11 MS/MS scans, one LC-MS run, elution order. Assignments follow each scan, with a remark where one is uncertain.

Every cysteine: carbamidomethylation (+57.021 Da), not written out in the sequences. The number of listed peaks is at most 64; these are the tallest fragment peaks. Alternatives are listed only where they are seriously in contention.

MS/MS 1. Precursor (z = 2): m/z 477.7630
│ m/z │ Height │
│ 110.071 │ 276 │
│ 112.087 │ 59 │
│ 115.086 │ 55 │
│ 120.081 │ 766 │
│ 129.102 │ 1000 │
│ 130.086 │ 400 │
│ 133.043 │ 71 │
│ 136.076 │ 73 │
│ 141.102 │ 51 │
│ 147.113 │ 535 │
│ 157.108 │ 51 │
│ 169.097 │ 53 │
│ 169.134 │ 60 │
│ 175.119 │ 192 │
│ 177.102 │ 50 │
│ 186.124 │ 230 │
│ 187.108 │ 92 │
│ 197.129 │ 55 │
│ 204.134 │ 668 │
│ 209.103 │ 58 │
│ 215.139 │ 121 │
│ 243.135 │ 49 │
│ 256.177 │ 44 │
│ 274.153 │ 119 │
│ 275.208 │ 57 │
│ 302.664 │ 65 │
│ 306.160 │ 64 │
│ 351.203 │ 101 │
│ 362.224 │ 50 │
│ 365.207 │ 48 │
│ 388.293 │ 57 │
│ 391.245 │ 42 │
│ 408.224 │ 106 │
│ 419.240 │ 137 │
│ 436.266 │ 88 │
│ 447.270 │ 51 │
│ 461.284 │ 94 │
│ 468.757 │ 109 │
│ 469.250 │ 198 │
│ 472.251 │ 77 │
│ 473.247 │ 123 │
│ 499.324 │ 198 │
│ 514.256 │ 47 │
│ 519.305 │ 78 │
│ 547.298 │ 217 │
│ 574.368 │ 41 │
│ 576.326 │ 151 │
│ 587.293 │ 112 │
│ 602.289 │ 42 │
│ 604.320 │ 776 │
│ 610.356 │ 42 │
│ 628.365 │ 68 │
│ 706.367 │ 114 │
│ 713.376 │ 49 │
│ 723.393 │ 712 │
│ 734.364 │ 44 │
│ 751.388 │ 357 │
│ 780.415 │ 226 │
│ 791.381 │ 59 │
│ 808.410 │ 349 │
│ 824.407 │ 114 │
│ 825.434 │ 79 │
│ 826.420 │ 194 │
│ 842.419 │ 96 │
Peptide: RVYQGFGK
Chance of being right: 99%
Could also be: none
Fragment assignments: 112.087 [R-17 immonium], 120.081 [F immonium], 129.102 [y(1)-18], 130.086 [y(1)-17], 136.076 [Y immonium], 147.113 [y(1)], 186.124 [y(2)-18], 187.108 [y(2)-17], 204.134 [y(2)], 256.177 [b(2)], 274.153 [b(4)(2+)], 302.664 [b(5)(2+)], 351.203 [y(3)], 391.245 [a(3)], 408.224 [y(4)], 419.240 [b(3)], 468.757 [prec-18(2+)], 469.250 [prec-17(2+)], 519.305 [a(4)], 547.298 [b(4)], 576.326 [a(5)], 587.293 [b(5)-17], 604.320 [b(5)], 723.393 [a(6)], 734.364 [b(6)-17], 751.388 [b(6)], 780.415 [a(7)], 791.381 [b(7)-17], 808.410 [b(7)]

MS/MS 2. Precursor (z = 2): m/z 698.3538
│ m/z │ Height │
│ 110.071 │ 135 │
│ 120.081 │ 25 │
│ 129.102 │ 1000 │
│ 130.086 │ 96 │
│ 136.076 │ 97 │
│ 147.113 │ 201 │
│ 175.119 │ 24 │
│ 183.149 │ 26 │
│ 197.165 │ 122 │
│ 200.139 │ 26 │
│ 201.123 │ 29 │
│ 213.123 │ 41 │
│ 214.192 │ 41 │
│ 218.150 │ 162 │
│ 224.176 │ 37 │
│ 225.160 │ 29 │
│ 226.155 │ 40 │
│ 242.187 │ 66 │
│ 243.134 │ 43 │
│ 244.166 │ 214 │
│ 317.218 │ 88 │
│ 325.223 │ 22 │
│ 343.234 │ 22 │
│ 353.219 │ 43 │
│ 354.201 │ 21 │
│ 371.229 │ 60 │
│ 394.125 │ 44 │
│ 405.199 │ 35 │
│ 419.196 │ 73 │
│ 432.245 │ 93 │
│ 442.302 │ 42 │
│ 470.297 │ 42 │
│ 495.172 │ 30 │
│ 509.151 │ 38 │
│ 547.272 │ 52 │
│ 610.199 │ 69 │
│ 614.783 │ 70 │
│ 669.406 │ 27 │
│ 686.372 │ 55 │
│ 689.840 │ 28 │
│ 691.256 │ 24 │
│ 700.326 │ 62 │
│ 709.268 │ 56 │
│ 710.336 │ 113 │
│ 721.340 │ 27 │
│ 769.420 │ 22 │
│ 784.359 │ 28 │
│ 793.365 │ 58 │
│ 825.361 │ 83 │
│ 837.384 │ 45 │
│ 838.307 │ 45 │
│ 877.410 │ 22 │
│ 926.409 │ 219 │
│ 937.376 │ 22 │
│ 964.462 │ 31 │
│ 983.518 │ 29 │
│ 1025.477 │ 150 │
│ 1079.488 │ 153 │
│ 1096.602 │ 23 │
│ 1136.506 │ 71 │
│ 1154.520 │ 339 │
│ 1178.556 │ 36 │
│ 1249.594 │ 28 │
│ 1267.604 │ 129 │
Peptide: KIEVTDYDDVAK
Chance of being right: 99%
Could also be: none
Fragment assignments: 129.102 [y(1)-18], 130.086 [y(1)-17], 136.076 [Y immonium], 147.113 [y(1)], 200.139 [y(2)-18], 201.123 [y(2)-17], 214.192 [a(2)], 218.150 [y(2)], 224.176 [b(2)-18], 225.160 [b(2)-17], 242.187 [b(2)], 243.134 [int(IE)], 317.218 [y(3)], 343.234 [a(3)], 353.219 [b(3)-18], 354.201 [b(3)-17], 371.229 [b(3)], 394.125 [int(DYD)], 432.245 [y(4)], 442.302 [a(4)], 470.297 [b(4)], 495.172 [int(TDYD)], 509.151 [int(DYDD)], 547.272 [y(5)], 686.372 [b(6)], 689.840 [prec-17(2+)], 710.336 [y(6)], 825.361 [y(7)], 926.409 [y(8)], 964.462 [b(8)], 1025.477 [y(9)], 1079.488 [b(9)], 1136.506 [y(10)-18], 1154.520 [y(10)], 1178.556 [b(10)], 1249.594 [b(11)], 1267.604 [y(11)]

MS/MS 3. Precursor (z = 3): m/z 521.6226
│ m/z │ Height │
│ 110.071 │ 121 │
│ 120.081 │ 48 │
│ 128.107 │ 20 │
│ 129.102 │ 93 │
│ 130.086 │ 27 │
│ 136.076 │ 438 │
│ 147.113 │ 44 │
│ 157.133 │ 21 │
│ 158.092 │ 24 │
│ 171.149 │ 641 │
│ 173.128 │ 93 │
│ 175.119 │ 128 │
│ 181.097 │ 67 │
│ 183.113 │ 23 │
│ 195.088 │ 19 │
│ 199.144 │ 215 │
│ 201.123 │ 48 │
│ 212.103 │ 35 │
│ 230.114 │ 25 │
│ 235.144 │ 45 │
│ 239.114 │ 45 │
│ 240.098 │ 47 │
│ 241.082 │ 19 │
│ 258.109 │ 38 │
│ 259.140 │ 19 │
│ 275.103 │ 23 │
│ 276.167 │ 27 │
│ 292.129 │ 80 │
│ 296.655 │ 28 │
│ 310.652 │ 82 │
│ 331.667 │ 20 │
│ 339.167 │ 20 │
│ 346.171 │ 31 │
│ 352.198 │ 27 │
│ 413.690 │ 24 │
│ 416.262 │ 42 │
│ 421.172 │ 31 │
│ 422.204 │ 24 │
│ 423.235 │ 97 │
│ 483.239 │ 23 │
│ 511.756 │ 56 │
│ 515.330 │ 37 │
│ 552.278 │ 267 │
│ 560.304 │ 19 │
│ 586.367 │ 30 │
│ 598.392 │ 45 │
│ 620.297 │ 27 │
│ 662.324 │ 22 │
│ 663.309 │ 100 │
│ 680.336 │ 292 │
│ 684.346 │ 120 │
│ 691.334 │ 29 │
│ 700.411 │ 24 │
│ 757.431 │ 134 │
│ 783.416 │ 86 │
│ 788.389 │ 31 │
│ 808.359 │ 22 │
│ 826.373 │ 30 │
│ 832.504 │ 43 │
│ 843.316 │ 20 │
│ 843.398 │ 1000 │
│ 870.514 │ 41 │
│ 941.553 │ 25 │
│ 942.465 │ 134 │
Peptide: THLMHAIGNAVIQR as its M+2 isotope
Chance of being right: 99%
Could also be: none
Fragment assignments: 110.071 [H immonium], 158.092 [y(1)-17], 175.119 [y(1)], 239.114 [b(2)], 310.652 [b(5)(2+)], 346.171 [b(6)(2+)], 352.198 [b(3)], 416.262 [y(3)], 483.239 [b(4)], 515.330 [y(4)], 586.367 [y(5)], 620.297 [b(5)], 691.334 [b(6)], 700.411 [y(6)], 757.431 [y(7)], 870.514 [y(8)], 941.553 [y(9)]

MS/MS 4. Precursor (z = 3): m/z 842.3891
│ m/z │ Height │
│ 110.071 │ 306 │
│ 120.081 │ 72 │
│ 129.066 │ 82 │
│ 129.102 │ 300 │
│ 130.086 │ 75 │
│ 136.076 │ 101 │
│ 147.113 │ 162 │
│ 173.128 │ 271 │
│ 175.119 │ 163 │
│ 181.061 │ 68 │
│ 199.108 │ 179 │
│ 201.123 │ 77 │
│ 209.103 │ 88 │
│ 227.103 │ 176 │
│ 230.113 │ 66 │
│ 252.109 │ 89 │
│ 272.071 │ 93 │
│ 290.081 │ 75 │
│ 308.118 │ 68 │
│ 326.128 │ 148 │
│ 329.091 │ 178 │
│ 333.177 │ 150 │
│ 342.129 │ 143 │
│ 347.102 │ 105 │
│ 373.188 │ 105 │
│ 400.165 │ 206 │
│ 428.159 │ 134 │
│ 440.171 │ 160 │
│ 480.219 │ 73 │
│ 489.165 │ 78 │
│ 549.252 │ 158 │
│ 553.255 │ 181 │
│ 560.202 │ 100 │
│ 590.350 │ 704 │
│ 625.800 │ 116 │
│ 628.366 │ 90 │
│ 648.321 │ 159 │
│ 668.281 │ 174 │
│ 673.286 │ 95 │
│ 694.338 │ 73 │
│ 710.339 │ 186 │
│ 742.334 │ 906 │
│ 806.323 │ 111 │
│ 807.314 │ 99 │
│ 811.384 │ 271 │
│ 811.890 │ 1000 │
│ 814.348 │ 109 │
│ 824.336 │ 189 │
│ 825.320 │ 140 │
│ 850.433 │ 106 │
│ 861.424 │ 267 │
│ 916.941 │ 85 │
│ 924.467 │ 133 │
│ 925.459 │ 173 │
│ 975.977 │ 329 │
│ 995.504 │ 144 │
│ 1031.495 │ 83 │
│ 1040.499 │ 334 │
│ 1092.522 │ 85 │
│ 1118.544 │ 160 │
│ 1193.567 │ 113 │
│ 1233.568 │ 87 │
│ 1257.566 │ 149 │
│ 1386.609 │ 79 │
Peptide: ECGVETQVPFQPTSDRPVYCR
Chance of being right: 99%
Could also be: none
Fragment assignments: 120.081 [F immonium], 136.076 [Y immonium], 175.119 [y(1)], 272.071 [b(2)-18], 290.081 [b(2)], 329.091 [b(3)-18], 347.102 [b(3)], 373.188 [int(PFQ)], 428.159 [b(4)-18], 625.800 [y(10)(2+)], 694.338 [y(5)], 811.890 [y(13)(2+)], 850.433 [y(6)], 861.424 [y(14)(2+)], 916.941 [y(15)-17(2+)], 925.459 [y(15)(2+)], 975.977 [y(16)(2+)], 1031.495 [y(17)-18(2+)], 1040.499 [y(17)(2+)], 1118.544 [y(19)(2+)], 1233.568 [y(10)-17], 1257.566 [b(11)-18]

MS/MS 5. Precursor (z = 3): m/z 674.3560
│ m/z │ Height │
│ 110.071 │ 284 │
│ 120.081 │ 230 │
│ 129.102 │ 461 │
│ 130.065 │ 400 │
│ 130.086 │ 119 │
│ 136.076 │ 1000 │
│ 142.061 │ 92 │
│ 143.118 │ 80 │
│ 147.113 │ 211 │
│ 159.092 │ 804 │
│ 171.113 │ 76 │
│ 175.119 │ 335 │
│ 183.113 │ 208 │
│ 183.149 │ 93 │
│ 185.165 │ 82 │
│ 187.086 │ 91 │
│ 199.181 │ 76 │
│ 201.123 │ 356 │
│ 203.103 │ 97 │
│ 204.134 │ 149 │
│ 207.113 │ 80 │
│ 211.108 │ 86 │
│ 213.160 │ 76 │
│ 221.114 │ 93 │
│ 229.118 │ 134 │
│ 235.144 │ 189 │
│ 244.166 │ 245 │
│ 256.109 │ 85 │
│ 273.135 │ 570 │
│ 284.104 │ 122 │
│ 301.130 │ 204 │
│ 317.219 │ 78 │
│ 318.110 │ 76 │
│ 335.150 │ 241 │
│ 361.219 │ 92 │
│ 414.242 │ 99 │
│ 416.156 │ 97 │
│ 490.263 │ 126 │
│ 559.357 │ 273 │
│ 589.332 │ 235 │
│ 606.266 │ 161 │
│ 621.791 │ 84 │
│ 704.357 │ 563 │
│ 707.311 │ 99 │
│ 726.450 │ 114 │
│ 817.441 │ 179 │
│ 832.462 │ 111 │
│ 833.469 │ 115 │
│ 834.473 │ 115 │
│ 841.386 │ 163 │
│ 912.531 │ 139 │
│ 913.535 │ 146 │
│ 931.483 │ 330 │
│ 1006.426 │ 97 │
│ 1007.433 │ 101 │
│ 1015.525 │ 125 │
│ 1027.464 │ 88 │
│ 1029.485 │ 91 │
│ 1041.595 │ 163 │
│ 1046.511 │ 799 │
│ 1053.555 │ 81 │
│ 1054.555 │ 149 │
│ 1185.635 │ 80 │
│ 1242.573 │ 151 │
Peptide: EVESALVDHPSVAEAAVIGK
Chance of being right: 85%
Could also be: none
Fragment assignments: 110.071 [H immonium], 129.102 [y(1)-18], 130.086 [y(1)-17], 147.113 [y(1)], 201.123 [a(2)], 204.134 [y(2)], 211.108 [b(2)-18], 229.118 [b(2)], 244.166 [y(5)(2+)], 317.219 [y(3)], 832.462 [y(17)(2+)], 1041.595 [y(11)]

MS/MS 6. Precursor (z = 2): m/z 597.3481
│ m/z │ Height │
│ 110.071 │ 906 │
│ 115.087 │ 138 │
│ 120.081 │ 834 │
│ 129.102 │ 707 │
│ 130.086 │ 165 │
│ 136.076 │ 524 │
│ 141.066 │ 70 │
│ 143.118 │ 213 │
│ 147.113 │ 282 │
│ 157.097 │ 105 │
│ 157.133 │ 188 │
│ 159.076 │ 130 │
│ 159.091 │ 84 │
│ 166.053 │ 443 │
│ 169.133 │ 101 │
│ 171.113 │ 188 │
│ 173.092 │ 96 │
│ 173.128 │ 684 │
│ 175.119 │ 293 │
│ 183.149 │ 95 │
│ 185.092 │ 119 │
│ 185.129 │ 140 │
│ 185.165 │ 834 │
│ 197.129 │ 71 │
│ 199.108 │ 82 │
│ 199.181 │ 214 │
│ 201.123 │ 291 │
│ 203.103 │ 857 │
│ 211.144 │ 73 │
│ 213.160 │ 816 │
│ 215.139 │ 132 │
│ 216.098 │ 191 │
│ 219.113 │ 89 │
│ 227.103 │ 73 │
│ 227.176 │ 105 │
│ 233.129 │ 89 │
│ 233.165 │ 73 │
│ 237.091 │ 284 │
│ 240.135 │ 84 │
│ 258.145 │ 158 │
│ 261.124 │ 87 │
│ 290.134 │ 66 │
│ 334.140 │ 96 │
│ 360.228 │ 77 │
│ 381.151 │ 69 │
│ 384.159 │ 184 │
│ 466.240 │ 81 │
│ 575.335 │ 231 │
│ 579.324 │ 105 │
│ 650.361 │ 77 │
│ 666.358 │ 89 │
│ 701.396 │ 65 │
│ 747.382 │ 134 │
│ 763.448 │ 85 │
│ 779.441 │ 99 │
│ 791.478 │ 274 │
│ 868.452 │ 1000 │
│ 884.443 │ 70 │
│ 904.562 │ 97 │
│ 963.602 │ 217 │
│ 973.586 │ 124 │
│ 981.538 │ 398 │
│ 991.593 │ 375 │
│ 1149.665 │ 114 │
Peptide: VIIPRPDISPS
Chance of being right: 99%
Could also be: none
Fragment assignments: 185.092 [y(2)-18], 185.165 [a(2)], 203.103 [y(2)], 213.160 [b(2)], 290.134 [y(3)], 466.240 [int(PRPD)], 579.324 [int(PRPDI)], 666.358 [int(PRPDIS)], 791.478 [b(7)], 868.452 [y(8)], 904.562 [b(8)], 963.602 [a(9)], 973.586 [b(9)-18], 981.538 [y(9)], 991.593 [b(9)]

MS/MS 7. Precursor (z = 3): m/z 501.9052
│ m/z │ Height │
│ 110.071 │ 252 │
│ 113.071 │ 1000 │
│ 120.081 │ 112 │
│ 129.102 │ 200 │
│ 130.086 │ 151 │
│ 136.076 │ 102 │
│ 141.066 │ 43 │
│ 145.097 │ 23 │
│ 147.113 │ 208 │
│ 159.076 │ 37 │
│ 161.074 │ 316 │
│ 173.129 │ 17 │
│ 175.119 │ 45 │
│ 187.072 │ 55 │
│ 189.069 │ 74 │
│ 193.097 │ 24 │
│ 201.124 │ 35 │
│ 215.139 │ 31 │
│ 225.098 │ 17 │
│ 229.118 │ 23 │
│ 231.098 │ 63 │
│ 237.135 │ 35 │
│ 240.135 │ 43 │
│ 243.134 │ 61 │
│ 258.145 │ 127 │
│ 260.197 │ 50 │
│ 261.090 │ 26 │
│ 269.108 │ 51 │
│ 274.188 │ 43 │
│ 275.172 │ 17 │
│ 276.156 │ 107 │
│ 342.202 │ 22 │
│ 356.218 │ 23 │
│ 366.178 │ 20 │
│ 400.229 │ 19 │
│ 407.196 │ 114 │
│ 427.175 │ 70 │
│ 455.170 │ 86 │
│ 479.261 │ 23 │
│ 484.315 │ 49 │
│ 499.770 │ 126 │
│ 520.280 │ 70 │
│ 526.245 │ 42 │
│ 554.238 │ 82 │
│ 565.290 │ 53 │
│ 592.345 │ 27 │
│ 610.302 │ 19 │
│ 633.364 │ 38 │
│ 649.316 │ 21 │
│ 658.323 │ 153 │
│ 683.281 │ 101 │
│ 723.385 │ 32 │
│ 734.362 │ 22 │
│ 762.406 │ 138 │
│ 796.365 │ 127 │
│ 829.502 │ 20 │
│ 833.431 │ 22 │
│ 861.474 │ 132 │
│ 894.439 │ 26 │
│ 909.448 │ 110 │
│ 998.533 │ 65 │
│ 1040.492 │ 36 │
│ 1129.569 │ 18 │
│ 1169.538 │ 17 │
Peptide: GMGEMHVEILMEK
Chance of being right: 99%
Could also be: none
Fragment assignments: 110.071 [H immonium], 129.102 [y(1)-18], 130.086 [y(1)-17], 147.113 [y(1)], 159.076 [int(GE-28)], 161.074 [a(2)], 187.072 [int(GE)], 189.069 [b(2)], 201.124 [int(VE-28)], 215.139 [int(EI-28)], 229.118 [int(VE)], 237.135 [int(HV)], 243.134 [int(EI)], 258.145 [y(2)-18], 261.090 [int(EM)], 269.108 [int(MH)], 276.156 [y(2)], 342.202 [int(VEI)], 356.218 [int(EIL)], 366.178 [int(HVE)], 407.196 [y(3)], 455.170 [int(GEMH)], 479.261 [int(HVEI)], 499.770 [y(8)(2+)], 520.280 [y(4)], 565.290 [y(9)(2+)], 633.364 [y(5)], 649.316 [y(11)-18(2+)], 658.323 [y(11)(2+)], 762.406 [y(6)], 861.474 [y(7)], 998.533 [y(8)], 1129.569 [y(9)]

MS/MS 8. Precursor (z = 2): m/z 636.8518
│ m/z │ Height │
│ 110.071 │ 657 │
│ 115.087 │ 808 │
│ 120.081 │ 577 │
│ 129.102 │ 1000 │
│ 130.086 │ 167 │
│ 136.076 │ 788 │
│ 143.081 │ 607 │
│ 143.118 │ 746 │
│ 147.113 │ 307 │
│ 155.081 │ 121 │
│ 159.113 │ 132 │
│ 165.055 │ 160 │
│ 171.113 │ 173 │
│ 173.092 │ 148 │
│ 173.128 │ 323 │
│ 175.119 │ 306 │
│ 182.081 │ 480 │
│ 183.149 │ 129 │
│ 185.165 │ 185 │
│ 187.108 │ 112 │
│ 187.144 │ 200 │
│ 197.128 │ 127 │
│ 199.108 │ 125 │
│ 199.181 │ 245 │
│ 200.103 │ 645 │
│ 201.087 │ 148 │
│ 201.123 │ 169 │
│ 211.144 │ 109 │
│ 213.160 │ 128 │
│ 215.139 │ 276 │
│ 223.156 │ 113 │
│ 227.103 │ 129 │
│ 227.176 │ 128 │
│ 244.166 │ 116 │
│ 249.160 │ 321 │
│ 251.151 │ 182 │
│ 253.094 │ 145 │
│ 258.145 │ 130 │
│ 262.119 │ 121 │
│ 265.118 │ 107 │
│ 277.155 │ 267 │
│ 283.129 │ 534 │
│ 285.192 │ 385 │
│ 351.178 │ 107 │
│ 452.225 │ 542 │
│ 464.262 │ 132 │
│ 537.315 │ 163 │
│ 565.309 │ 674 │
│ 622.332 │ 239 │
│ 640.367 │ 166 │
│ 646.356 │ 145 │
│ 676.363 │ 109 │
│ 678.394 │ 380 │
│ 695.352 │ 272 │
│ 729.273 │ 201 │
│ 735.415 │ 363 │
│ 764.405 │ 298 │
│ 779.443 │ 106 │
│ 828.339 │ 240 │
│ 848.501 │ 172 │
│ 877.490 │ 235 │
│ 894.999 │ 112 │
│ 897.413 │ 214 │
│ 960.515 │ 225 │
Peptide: AAGITNVHIITY
Chance of being right: 99%
Could also be: none
Fragment assignments: 110.071 [H immonium], 115.087 [a(2)], 136.076 [Y immonium], 143.081 [b(2)], 182.081 [y(1)], 200.103 [b(3)], 265.118 [y(2)-18], 283.129 [y(2)], 351.178 [int(NVH)], 452.225 [int(TNVH)], 464.262 [int(NVHI)], 646.356 [y(5)], 764.405 [b(8)], 877.490 [b(9)], 960.515 [y(8)]

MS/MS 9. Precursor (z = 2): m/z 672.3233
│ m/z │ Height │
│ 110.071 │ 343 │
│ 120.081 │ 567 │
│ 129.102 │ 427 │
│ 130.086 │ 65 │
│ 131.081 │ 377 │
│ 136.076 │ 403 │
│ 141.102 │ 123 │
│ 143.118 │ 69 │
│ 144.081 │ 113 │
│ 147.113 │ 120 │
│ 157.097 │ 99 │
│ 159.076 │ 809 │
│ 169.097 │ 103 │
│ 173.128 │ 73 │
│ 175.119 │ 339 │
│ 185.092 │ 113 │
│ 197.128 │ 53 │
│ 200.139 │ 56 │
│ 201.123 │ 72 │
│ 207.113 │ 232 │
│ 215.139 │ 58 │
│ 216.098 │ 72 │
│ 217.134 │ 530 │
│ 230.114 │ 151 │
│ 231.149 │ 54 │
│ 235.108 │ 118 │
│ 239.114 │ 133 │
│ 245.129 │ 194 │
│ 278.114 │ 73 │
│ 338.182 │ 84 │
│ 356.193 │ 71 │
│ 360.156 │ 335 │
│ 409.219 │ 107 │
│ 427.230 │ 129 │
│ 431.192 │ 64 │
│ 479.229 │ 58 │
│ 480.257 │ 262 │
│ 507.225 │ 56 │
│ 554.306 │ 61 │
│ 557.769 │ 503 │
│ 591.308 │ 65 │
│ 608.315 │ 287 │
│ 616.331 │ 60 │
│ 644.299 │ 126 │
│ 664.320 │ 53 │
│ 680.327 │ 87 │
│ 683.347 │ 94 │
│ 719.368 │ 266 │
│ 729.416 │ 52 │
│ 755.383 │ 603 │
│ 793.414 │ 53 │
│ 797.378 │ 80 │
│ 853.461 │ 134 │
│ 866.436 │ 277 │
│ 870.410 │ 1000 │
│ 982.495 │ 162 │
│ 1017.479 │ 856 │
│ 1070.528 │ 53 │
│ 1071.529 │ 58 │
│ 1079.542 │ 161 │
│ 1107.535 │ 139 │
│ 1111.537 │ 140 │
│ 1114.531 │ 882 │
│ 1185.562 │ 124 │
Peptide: GVDGFFGASSIER as its M+2 isotope
Chance of being right: 70%
Could also be: none
Fragment assignments: 120.081 [F immonium], 129.102 [a(2)], 157.097 [b(2)], 175.119 [y(1)], 591.308 [y(5)], 719.368 [y(7)], 866.436 [y(8)], 1070.528 [y(10)], 1071.529 [y(10) 13C], 1185.562 [y(11)]

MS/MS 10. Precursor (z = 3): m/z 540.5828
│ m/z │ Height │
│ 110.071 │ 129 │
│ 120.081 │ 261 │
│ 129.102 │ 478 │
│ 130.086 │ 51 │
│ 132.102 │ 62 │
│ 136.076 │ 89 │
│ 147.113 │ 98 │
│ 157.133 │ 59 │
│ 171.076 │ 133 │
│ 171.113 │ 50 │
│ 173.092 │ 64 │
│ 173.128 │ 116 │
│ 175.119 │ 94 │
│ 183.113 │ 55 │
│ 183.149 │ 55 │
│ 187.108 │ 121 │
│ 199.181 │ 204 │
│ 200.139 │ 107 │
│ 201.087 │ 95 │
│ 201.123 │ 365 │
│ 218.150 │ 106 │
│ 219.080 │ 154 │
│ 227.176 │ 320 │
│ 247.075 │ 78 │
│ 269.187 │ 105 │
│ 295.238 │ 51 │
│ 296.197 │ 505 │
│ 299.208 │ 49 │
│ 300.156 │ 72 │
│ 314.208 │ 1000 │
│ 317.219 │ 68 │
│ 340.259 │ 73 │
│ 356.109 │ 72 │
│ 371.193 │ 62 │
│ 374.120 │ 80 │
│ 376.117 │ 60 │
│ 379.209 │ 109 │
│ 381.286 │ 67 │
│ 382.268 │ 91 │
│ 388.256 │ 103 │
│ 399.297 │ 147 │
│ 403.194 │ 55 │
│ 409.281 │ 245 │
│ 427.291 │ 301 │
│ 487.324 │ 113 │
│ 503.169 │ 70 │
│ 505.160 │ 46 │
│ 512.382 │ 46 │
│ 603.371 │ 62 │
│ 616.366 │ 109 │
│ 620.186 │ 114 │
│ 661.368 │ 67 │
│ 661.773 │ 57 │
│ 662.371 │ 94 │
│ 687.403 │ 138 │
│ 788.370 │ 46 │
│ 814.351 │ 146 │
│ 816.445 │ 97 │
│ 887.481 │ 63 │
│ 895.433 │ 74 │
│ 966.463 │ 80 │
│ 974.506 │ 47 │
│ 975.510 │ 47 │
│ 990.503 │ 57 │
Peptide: DMEEDIAEAEVAVAK
Chance of being right: 90%
Could also be: none
Fragment assignments: 129.102 [y(1)-18], 130.086 [y(1)-17], 147.113 [y(1)], 200.139 [y(2)-18], 201.123 [y(2)-17], 218.150 [y(2)], 219.080 [a(2)], 247.075 [b(2)], 299.208 [y(3)-18], 300.156 [int(DIA)], 317.219 [y(3)], 356.109 [int(EED-18)], 371.193 [int(AEVA)], 374.120 [int(EED)], 376.117 [b(3)], 388.256 [y(4)], 487.324 [y(5)], 505.160 [b(4)], 616.366 [y(6)], 620.186 [b(5)], 687.403 [y(7)], 816.445 [y(8)], 887.481 [y(9)]

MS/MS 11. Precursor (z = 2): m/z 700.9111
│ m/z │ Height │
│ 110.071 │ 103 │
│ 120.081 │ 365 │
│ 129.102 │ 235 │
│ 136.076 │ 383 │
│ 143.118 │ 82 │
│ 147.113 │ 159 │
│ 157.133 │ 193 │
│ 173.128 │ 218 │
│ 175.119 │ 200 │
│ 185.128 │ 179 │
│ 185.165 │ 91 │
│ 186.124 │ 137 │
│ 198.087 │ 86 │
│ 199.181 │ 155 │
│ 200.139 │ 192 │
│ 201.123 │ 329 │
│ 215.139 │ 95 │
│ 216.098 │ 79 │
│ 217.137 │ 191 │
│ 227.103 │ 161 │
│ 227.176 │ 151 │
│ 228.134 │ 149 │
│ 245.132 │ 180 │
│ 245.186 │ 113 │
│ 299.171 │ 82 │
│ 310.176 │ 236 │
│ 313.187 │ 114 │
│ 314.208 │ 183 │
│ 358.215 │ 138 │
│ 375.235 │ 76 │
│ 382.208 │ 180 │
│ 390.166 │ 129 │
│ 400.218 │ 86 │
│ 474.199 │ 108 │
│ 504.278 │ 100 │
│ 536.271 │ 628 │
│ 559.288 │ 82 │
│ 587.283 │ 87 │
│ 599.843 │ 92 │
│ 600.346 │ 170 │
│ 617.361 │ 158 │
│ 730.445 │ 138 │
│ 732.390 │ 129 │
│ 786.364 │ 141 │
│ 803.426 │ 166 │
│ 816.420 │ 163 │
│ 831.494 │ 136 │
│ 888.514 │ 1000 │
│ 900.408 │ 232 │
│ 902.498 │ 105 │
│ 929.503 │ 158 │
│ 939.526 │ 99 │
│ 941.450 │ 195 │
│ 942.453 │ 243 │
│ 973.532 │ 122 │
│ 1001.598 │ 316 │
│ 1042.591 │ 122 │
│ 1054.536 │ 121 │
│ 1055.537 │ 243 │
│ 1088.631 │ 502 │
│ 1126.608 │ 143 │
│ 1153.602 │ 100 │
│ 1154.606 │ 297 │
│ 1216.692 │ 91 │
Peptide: MIILLTDQPSIR as its M+1 isotope
Chance of being right: 80%
Could also be: none
Fragment assignments: 175.119 [y(1)], 217.137 [a(2)], 245.132 [b(2)], 358.215 [b(3)], 375.235 [y(3)], 600.346 [y(5)], 816.420 [y(7)], 929.503 [y(8)], 1042.591 [y(9)]

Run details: The protease used was trypsin. Fragmentation was carried out by HCD, with Orbitrap Exploris 480 as the instrument.